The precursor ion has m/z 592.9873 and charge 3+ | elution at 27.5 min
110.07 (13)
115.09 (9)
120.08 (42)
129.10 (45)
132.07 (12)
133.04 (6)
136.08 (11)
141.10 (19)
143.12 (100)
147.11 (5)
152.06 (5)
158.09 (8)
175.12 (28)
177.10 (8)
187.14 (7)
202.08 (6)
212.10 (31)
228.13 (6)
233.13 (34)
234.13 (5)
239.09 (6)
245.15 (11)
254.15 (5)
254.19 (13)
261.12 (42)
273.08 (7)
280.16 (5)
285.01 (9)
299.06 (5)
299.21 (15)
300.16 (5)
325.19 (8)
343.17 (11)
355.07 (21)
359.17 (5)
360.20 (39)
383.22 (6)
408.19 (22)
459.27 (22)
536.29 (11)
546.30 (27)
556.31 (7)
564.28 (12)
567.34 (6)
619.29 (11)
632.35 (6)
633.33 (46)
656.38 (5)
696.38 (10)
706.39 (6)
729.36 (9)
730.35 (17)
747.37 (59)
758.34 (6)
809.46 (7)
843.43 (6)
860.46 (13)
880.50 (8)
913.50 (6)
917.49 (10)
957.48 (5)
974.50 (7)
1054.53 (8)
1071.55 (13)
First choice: [Carbamidomethyl]-LKPYFPNINSSVGGAR [70%]
Precursor neutral mass: 1775.940 Da
Peak assignments:
110.07 (13) [unknown]
115.09 (9) [unknown]
120.08 (42) [imm F]
129.10 (45) [unknown]
132.07 (12) [unknown]
133.04 (6) [unknown]
136.08 (11) [imm Y]
141.10 (19) [b(2)-H2O++]
143.12 (100) [a(1)]
147.11 (5) [unknown]
152.06 (5) [unknown]
158.09 (8) [y(1)-NH3]
175.12 (28) [y(1)]
177.10 (8) [unknown]
187.14 (7) [unknown]
202.08 (6) [int. NS]
212.10 (31) [int. PN]
228.13 (6) [int. NI]
233.13 (34) [int. PY-CO]
234.13 (5) [unknown]
239.09 (6) [unknown]
245.15 (11) [unknown]
254.15 (5) [unknown]
254.19 (13) [unknown]
261.12 (42) [int. PY]
273.08 (7) [unknown]
280.16 (5) [b(4)++]
285.01 (9) [unknown]
299.06 (5) [unknown]
299.21 (15) [b(2)]
300.16 (5) [unknown]
325.19 (8) [int. PNI]
343.17 (11) [y(4)-NH3]
355.07 (21) [unknown]
359.17 (5) [int. FPN]
360.20 (39) [y(4)]
383.22 (6) [unknown]
408.19 (22) [int. PYF]
459.27 (22) [y(5)]
536.29 (11) [y(11)++]
546.30 (27) [y(6)]
556.31 (7) [unknown]
564.28 (12) [unknown]
567.34 (6) [unknown]
619.29 (11) [int. PYFPN]
632.35 (6) [unknown]
633.33 (46) [y(7)]
656.38 (5) [unknown]
696.38 (10) [unknown]
706.39 (6) [b(5)]
729.36 (9) [y(8)-H2O]
730.35 (17) [y(8)-NH3]
747.37 (59) [y(8)]
758.34 (6) [unknown]
809.46 (7) [unknown]
843.43 (6) [y(9)-NH3]
860.46 (13) [y(9)]
880.50 (8) [unknown]
913.50 (6) [unknown]
917.49 (10) [b(7)]
957.48 (5) [y(10)-NH3]
974.50 (7) [y(10)]
1054.53 (8) [y(11)-NH3]
1071.55 (13) [y(11)]

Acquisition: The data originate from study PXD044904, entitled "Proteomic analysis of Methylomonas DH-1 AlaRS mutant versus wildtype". The analysed material came from Methylomonas sp. Experimental condition: strain: DH-1; material: cells; medium: nitrate mineral salts medium with 20% methane. The protein sample was treated with trypsin for digestion. Spectra from Q Exactive Plus, fragmentation method HCD.